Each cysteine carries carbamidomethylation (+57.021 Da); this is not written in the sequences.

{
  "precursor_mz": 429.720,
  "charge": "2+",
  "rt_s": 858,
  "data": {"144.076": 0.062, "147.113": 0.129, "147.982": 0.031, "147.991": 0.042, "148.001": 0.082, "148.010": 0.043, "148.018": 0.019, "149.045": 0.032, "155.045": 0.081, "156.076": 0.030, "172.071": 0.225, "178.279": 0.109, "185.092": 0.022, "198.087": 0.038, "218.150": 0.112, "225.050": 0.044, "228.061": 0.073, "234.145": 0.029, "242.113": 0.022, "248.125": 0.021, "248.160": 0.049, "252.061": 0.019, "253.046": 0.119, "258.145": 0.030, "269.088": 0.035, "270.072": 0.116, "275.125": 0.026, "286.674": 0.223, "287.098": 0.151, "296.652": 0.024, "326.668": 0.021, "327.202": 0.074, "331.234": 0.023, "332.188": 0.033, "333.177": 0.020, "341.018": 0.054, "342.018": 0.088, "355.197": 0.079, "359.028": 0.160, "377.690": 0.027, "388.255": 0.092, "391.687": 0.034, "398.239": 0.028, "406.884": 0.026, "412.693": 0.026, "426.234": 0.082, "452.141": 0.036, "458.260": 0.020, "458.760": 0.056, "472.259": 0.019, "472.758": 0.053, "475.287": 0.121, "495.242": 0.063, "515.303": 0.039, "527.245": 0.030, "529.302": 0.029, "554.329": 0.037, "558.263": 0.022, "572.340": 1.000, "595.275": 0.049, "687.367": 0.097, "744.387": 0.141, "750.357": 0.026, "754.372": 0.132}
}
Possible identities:
#1 NGDPSGLAK (confidence 99%)
PTMs: none; Formula: C35H59N11O14; Calculated mass: 857.4243 Da; Bonds covered: 8 of 8; Protein match: Phosphatidate phosphatase LPIN1 (LPIN1, Q14693); Precursor neutral mass: 857.425 Da
Annotated peaks: 144.076 (a2) | 147.113 (y1) | 155.045 (b2-NH3) | 172.071 (b2) | 185.092 (PS internal) | 218.150 (y2) | 242.113 (PSG internal) | 258.145 (SGL internal) | 269.088 (b3-H2O) | 270.072 (b3-NH3) | 286.674 (y6++) | 287.098 (b3) | 331.234 (y3) | 355.197 (PSGL internal) | 388.255 (y4) | 426.234 (PSGLA internal) | 458.260 (y5-NH3) | 475.287 (y5) | 554.329 (y6-H2O) | 572.340 (y6) | 687.367 (y7) | 744.387 (y8)

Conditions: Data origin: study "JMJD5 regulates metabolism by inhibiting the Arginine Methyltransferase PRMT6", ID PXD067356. Species listed for the study: Homo sapiens and Mus musculus. The sample: genotype: JMJD5 catalytically dead mutant. The proteins were cleaved with trypsin. Recorded with HCD fragmentation (instrument: Orbitrap Fusion Lumos).